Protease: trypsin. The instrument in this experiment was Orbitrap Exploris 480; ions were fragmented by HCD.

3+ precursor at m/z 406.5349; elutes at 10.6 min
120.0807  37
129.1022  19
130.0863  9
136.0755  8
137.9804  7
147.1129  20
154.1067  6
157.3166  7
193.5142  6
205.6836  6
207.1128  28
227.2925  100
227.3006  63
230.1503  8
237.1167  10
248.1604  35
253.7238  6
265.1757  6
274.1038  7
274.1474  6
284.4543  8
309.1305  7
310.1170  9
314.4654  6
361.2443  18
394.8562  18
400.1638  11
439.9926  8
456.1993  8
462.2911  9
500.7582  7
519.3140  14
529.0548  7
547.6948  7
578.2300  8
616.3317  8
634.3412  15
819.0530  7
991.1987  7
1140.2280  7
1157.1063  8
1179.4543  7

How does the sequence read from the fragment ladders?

Precursor m/z = 406.5349, charge = 3+, neutral mass = 1216.583 Da.

y ions in order from the C-terminus, measured from water plus a proton (19.018):
y1 147.1129: +128.0951 = K
y2 248.1604: +101.0475 = T
y3 361.2443: +113.0839 = L/I
y4 462.2911: +101.0468 = T
y5 519.3140: +57.0229 = G
y6 634.3412: +115.0272 = D
Gap from the last y ion to MH+: 583.25 = an unread stretch

For the b series, read from the N-terminus and start from a proton (1.007):
b? 309.1305: +308.1232 = an unread stretch
b? 456.1993: +147.0688 = F

Given the precursor mass, the b ion at 456.1993 and the y ion at 634.3412 break bonds that are 128.06 apart: Q

Putting the steps together: [gap 308.1232]FQDGTLTK. This is not a full sequence. Read L as L or I.

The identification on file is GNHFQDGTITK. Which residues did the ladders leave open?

308.1232 = GNH (calculated 308.123)
The whole peptide comes to 1216.584 Da, against 1216.583 measured.

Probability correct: 99%
Explained peaks: 147.11 (y1 +K), 248.16 (y2 +T), 361.24 (y3 +I), 462.29 (y4 +T), 519.31 (y5 +G), 634.34 (y6 +D), 309.13 (b3 +GNH), 456.20 (b4 +F), 129.10 (y1-H2O), 130.09 (y1-NH3), 230.15 (y2-H2O), 616.33 (y6-H2O), 274.10 (int. DGT), 120.08 (imm(F))